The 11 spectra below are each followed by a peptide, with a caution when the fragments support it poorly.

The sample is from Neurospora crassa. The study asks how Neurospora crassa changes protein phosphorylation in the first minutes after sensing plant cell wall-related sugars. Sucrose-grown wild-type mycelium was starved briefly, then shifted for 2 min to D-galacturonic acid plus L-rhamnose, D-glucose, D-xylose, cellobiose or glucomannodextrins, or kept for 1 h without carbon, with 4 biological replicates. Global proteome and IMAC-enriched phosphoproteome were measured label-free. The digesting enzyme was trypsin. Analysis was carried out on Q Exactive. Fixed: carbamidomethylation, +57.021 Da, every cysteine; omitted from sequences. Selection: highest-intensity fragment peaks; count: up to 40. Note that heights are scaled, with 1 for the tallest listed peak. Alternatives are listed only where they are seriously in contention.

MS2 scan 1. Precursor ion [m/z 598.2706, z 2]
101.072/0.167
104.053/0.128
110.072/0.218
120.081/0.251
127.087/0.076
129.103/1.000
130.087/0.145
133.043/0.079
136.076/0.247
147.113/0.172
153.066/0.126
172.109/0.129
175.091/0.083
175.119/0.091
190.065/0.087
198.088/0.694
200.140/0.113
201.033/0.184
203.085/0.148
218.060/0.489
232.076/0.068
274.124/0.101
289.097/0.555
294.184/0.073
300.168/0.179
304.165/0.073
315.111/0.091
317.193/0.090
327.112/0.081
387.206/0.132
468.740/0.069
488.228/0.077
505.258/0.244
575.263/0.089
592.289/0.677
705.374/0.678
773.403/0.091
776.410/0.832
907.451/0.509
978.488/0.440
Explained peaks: 776.410 = y8; 705.374 = y7; 592.289 = y6; 289.097 = b3; 907.451 = y9; 218.060 = b2; 978.488 = y10; 505.258 = y5; 300.168 = y3-NH3; 203.085 = AM internal; 387.206 = AMAL internal; 172.109 = y1-NH3; 104.053 = Imm-M; 274.124 = AMA internal; 317.193 = y3; 575.263 = y6-NH3; 190.065 = a2; 175.091 = AM-CO internal; 133.043 = Imm-C(cam); 488.228 = y5-NH3; 232.076 = CA internal
Candidates:
  GCAMALSGMGAR(+14.02) | 75%
  other | 25%

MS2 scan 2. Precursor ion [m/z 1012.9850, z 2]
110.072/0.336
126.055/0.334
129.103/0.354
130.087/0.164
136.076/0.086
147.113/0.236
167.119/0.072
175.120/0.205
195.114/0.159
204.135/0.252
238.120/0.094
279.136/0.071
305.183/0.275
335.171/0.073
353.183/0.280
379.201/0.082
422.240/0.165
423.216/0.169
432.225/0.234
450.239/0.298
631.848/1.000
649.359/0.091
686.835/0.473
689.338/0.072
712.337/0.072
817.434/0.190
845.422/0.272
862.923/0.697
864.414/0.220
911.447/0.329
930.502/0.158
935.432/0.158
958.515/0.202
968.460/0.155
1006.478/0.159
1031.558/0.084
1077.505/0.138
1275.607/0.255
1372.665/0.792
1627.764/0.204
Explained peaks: 1372.665 = y14; 862.923 = y18 2+; 686.835 = y14 2+; 911.447 = y19 2+; 353.183 = PPSA internal; 1275.607 = y13; 864.414 = y8; 175.120 = y1; 1627.764 = y17; 1006.478 = y10; 935.432 = y9; 968.460 = y20-NH3 2+; 1077.505 = y11
Candidates:
  AMPPPSAPPTAAAMTNAANSR with an M+1 precursor | 99%
Chemical formula: C84H138N26O28S2; Cleavages seen: 10 of 20; Source protein: SOM1 protein (NCU05791, V5IKI4); Residues the ladder does not order: A1-M2, P5-A7, P9-T10, M14-S20

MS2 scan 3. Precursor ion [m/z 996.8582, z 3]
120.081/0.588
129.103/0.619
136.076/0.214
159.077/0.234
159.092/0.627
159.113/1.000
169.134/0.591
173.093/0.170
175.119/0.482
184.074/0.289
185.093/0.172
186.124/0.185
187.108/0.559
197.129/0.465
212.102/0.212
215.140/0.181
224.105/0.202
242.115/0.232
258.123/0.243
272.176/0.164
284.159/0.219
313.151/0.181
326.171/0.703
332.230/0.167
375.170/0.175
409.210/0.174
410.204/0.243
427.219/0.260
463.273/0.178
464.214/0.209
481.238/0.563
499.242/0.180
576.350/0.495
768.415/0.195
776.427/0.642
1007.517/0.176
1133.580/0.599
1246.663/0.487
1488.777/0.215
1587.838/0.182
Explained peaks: 159.113 = a2; 326.171 = PVE internal; 776.427 = y7; 159.092 = Imm-W; 129.103 = y1-H2O; 1133.580 = y10; 187.108 = b2; 576.350 = y5; 1246.663 = y11; 427.219 = PVET internal; 284.159 = SPV internal; 1488.777 = y13; 1587.838 = y14; 499.242 = b6-H2O; 463.273 = y4; 1007.517 = y18 2+; 332.230 = y3
Candidates:
  SVGTTAWIASPVETVELLDELAELMGKK with an M+1 precursor | 90%
Chemical formula: C133H219N31O44S; Cleavages seen: 10 of 27; Source protein: IMP-specific 5'-nucleotidase 1 (isn-1, Q7SDZ1); Residues the ladder does not order: S1-V2, G3-S10, P11-T14, E16-L17, D19-L21, A22-E23, G26-K28

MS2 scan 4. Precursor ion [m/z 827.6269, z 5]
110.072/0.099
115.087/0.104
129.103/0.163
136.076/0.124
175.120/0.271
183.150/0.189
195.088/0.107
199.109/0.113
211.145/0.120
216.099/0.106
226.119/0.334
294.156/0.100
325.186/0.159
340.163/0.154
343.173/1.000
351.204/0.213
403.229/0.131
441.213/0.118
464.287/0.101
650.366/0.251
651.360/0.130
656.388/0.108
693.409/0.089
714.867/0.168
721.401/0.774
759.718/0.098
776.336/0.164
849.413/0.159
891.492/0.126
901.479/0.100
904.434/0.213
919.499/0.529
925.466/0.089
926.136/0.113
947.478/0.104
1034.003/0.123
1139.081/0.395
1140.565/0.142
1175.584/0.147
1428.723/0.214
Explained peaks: 343.173 = b3; 721.401 = b7; 919.499 = b9; 1139.081 = y21 2+; 226.119 = PQ internal; 175.120 = y1; 650.366 = b6; 1428.723 = y13; 904.434 = y7; 183.150 = PI-CO internal; 714.867 = y13 2+; 776.336 = y6; 325.186 = PLN internal; 340.163 = PQN internal; 1175.584 = y10; 403.229 = y3; 1034.003 = y19 2+; 211.145 = PI internal; 199.109 = PT internal; 216.099 = NT internal; 901.479 = b9-H2O; 110.072 = Imm-H; 759.718 = y21 3+
Candidates:
  RADPPIAPTPQNTPLNTAPISSHAQQPGVASIKEEDLDR with an M+2 precursor | 60%
  RADPPIAPTPQN(+0.98)TPLNTAPISSHAQQPGVASIKEEDLDR with an M+1 precursor | 15%
  RADPPIAPTPQNTPLN(+0.98)TAPISSHAQQPGVASIKEEDLDR with an M+1 precursor | 15%
  other | 10%
The 1 Da shift has two readings: isotope or deamidation.
Source protein: Nucleosome assembly protein (naf-1, F5HGC3)

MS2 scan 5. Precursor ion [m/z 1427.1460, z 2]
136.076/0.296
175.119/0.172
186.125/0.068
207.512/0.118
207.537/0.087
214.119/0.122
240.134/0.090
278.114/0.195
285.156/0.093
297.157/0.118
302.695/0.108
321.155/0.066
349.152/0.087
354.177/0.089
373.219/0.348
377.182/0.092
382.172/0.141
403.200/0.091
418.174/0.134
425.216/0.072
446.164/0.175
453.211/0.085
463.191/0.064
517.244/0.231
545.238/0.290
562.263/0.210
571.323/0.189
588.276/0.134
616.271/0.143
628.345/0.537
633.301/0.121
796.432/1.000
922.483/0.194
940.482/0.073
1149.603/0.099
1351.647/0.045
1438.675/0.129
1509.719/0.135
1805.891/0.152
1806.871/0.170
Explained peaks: 796.432 = y8; 628.345 = y6; 373.219 = y3; 136.076 = Imm-Y; 545.238 = b6-NH3; 562.263 = b6; 278.114 = YN internal; 922.483 = y10-H3PO4; 571.323 = y5; 446.164 = b5-NH3; 175.119 = y1; 1805.891 = y19-H3PO4; 616.271 = b7-NH3; 1509.719 = y16-H3PO4; 214.119 = NV internal; 633.301 = b7; 297.157 = PAQ internal; 1149.603 = y12-H3PO4; 285.156 = NVA internal; 377.182 = YNV internal; 349.152 = b4; 186.125 = NV-CO internal; 321.155 = a4; 463.191 = b5; 1351.647 = y14-H3PO4
Candidates:
  GGAYNVATTNPAQASSDNLGS(+79.97)PAGPTPTR with an M+1 precursor | 95%
Chemical formula: C115H183N36O47P; Cleavages seen: 9 of 28; Source protein: Transcription factor RfeG (NCU01938, V5IRE0); Residues the ladder does not order: G1-Y4, T8-S21, P22-A23, P25-T26, P27-T28

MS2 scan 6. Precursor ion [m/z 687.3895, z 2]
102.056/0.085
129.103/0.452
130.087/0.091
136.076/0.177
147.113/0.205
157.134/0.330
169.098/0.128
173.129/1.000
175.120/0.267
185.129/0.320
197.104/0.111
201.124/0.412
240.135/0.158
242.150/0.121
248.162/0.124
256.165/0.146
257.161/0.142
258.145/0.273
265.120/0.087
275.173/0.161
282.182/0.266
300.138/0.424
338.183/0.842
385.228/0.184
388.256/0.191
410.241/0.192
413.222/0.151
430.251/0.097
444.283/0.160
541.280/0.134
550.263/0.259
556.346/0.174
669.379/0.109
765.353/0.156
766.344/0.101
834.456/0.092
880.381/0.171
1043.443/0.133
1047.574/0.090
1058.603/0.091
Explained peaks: 129.103 = y1-H2O; 157.134 = a2; 185.129 = b2; 147.113 = y1; 256.165 = b3; 248.162 = y2; 834.456 = y7; 130.087 = y1-NH3; 1047.574 = y10
Candidates:
  AIAAGGVSKE(+14.02)DLTK | 25%
  AIAAGGVSKED(+14.02)LTK | 10%
  other | 65%
The peaks do not settle the modification site.

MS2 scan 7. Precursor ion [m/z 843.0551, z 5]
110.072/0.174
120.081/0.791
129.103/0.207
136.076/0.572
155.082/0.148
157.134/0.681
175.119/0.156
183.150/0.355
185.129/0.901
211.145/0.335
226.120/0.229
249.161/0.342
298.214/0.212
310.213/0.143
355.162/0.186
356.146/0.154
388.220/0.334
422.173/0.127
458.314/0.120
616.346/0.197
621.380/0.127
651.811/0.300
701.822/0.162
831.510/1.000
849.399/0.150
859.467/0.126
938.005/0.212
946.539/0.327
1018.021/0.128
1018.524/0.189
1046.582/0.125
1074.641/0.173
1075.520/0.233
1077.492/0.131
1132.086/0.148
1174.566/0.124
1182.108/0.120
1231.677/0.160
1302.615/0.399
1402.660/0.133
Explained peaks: 831.510 = y7; 185.129 = b2; 157.134 = a2; 136.076 = Imm-Y; 183.150 = LP-CO internal; 211.145 = LP internal; 946.539 = y8; 1075.520 = y19 2+; 938.005 = y17 2+; 298.214 = b3; 616.346 = b18 3+; 1018.524 = y18 2+ isotope; 110.072 = Imm-H; 1074.641 = y9; 175.119 = y1; 1132.086 = y20 2+; 310.213 = PIV internal; 1018.021 = y18 2+; 621.380 = y5; 458.314 = y4
Candidates:
  LALYTAAAGIHPDKTLPIVLDCGTANETNLKDPLYLGLR with an M+3 precursor | 85%
  other | 15%
Chemical formula: C189H307N49O57S; Cleavages seen: 13 of 38; Source protein: NADP-dependent malic enzyme (NCU03651, V5IL35); Residues the ladder does not order: L1-A2, Y4-I18, G23-L30, P33-L34, L36-L38

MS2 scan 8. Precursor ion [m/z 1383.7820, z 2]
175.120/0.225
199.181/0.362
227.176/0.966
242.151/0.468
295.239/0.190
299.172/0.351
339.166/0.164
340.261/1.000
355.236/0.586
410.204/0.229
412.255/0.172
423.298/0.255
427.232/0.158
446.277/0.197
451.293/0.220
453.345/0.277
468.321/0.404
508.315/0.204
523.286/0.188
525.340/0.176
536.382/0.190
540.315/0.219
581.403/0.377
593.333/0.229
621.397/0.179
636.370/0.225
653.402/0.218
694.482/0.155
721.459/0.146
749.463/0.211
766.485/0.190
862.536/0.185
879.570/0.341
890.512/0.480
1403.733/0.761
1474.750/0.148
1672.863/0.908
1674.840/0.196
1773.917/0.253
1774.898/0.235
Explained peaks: 340.261 = b3; 227.176 = b2; 1672.863 = y17; 1403.733 = y14; 355.236 = LLQ internal; 890.512 = y8; 242.151 = LQ internal; 468.321 = LLLQ internal; 581.403 = b5; 199.181 = a2; 299.172 = LNA internal; 879.570 = b8; 453.345 = b4; 1773.917 = y18; 175.120 = y1; 446.277 = y4; 862.536 = b8-NH3; 412.255 = LNAL internal; 427.232 = QLNA internal; 694.482 = b6
Candidates:
  LLLLQLNALTPTAPGSASNPSLFSLAR with an M+1 precursor | 99%
Chemical formula: C125H209N33O37; Cleavages seen: 12 of 26; Source protein: 26S proteasome non-ATPase regulatory subunit 8 (rpn-12, Q7S027); Residues the ladder does not order: N7-A8, P11-A13, P14-N19, P20-F23, S24-A26

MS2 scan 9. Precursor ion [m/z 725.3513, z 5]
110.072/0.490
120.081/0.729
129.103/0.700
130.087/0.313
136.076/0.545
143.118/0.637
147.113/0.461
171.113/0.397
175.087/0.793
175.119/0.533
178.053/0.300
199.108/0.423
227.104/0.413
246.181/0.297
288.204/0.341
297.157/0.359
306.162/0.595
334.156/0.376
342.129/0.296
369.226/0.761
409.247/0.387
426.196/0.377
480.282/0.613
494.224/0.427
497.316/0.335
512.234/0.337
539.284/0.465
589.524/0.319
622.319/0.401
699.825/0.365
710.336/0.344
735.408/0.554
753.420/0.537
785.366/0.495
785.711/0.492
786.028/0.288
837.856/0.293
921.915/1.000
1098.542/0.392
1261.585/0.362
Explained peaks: 369.226 = y3; 735.408 = b7-H2O; 136.076 = Imm-Y; 753.420 = b7; 175.119 = y1; 785.366 = y20 3+; 110.072 = Imm-H; 539.284 = b5; 1098.542 = y9; 426.196 = PAQE internal; 699.825 = y11 2+; 1261.585 = y10; 297.157 = PAQ internal; 497.316 = y4; 342.129 = DPE internal
Candidates:
  IPAQEITIGLDDPEDGSDINKHYGWDNEKPPR with an M+3 precursor | 60%
  IPAQEITIGLDDPEDGSDIN(+0.98)KHYGWDNEKPPR with an M+2 precursor | 30%
The 1 Da shift has two readings: isotope or deamidation.
Source protein: Ergothioneine biosynthesis protein 1 (egt-1, Q7RX33)

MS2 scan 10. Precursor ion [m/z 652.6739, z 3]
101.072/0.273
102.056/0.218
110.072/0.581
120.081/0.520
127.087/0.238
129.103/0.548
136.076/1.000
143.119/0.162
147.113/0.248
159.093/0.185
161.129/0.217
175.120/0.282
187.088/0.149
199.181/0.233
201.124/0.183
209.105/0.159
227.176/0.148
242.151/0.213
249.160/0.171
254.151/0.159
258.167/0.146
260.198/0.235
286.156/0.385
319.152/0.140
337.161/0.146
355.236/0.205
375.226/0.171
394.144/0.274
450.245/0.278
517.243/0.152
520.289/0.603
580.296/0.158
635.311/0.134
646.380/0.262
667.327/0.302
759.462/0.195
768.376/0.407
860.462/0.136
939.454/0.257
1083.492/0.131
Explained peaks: 110.072 = Imm-H; 129.103 = y1-H2O; 120.081 = Imm-F; 450.245 = b4; 101.072 = Imm-Q; 646.380 = y6; 147.113 = y1; 102.056 = Imm-E; 759.462 = y7; 375.226 = y3; 209.105 = b2; 580.296 = b5-NH3; 337.161 = b3; 319.152 = b3-H2O; 1083.492 = b9
Candidates:
  HAQIFNNEEILGTIVEK with an M+1 precursor | 55%
  HAQIFNN(+0.98)EEILGTIVEK | 20%
  HAQIFN(+0.98)NEEILGTIVEK | 15%
The 1 Da shift has two readings: isotope or deamidation.
Source protein: Chromosome segregation protein Cse1 (NCU04104, Q1K6V2)

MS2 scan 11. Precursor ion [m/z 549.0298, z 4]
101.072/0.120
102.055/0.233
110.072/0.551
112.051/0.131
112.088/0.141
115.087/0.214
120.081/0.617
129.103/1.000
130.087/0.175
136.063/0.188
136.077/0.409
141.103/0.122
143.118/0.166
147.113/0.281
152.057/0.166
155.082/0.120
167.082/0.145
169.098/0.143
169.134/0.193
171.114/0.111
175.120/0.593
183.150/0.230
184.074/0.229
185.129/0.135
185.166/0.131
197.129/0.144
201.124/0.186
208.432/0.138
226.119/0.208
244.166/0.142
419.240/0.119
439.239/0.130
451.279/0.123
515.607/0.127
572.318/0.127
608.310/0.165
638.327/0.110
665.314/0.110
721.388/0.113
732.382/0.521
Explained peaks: none made
Candidates: no peptide assigned